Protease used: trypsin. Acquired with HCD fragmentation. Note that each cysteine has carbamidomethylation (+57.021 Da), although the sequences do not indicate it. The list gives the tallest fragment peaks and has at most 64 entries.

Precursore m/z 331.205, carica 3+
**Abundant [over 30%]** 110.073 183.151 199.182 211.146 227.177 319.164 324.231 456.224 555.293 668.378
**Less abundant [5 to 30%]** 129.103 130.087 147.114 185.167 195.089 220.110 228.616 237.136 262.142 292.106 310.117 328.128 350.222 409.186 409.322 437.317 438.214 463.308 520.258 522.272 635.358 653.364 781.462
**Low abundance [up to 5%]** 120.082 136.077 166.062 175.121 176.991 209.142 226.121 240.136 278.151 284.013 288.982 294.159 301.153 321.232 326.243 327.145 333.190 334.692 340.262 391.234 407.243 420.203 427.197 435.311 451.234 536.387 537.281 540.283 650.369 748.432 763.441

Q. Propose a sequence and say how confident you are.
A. {"PILLVHGDK": 0.99}

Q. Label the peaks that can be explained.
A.
183.151  a(2)+
199.182  internal-IL-CO
456.224  y(4)+
555.293  y(5)+
668.378  y(6)+
110.073  imm H
227.177  internal-IL
319.164  y(3)+
324.231  b(3)+
211.146  b(2)+
310.117  internal-HGD
147.114  y(1)+
195.089  internal-HG
130.087  y(1)-NH3+
237.136  internal-VH
438.214  y(4)-H2O+
781.462  y(7)+
129.103  y(1)-H2O+
350.222  internal-LVH
437.317  b(4)+
409.186  internal-VHGD
262.142  y(2)+
409.322  a(4)+
228.616  y(4)++
463.308  internal-LLVH
537.281  y(5)-H2O+
391.234  y(7)++
294.159  internal-VHG
650.369  y(6)-H2O+
340.262  internal-ILL
334.692  y(6)++
209.142  internal-VH-CO
301.153  y(3)-H2O+
407.243  internal-LVHG
278.151  y(5)++
536.387  b(5)+